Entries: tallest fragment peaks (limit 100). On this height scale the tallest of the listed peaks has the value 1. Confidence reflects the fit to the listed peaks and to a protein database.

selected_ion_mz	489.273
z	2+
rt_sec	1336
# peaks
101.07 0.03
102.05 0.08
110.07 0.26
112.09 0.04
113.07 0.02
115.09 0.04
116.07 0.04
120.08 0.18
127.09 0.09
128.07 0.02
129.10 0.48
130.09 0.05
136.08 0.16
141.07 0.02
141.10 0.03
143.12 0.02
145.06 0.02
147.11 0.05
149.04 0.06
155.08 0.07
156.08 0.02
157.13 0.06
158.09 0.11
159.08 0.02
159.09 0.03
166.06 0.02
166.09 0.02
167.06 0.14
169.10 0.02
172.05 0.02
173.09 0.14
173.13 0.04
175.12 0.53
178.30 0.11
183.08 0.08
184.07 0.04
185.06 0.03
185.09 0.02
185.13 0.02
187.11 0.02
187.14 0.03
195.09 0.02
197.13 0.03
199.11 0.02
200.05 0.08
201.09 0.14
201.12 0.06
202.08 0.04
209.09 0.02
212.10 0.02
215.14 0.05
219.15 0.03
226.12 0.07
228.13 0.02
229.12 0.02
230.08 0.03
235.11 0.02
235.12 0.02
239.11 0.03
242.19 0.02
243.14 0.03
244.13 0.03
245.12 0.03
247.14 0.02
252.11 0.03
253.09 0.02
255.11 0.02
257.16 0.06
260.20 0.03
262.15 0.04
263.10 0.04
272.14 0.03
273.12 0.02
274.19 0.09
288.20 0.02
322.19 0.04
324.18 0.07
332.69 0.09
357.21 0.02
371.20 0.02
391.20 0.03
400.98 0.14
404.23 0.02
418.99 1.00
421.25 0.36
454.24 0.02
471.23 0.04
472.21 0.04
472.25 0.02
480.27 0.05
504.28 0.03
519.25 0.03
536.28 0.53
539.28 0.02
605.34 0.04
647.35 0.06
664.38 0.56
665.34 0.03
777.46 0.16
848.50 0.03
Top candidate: EAIKDFVR
Confidence: very strong, 99%
Other candidates: none found
Molecular formula: C44H72N12O13 | Explained intensity: 47% | Bonds covered: 7 of 7 | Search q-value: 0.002 | Neutral mass: 976.531 Da | Order not shown by the fragments: none
Labelled peaks: 102.05 [a1] | 112.09 [immonium R-17] | 120.08 [immonium F] | 157.13 [int(AI-28)] | 158.09 [y1-17] | 173.09 [a2] | 175.12 [y1] | 183.08 [b2-18] | 185.13 [int(AI)] | 201.09 [b2] | 219.15 [int(FV-28)] | 235.11 [int(DF-28)] | 242.19 [int(IK)] | 244.13 [int(KD)] | 247.14 [int(FV)] | 257.16 [y2-17] | 263.10 [int(DF)] | 274.19 [y2] | 324.18 [y5-17^2] | 332.69 [y5^2] | 357.21 [int(IKD)] | 391.20 [int(KDF)] | 404.23 [y3-17] | 421.25 [y3] | 480.27 [p-18^2] | 504.28 [int(IKDF)] | 519.25 [y4-17] | 536.28 [y4] | 539.28 [b5-18] | 647.35 [y5-17] | 664.38 [y5] | 777.46 [y6] | 848.50 [y7]

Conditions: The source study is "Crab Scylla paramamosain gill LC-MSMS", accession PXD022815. The sample was sourced from Scylla paramamosain. Digest: trypsin. The peptide ions were fragmented by HCD; the mass spectrometer was Orbitrap Fusion Lumos.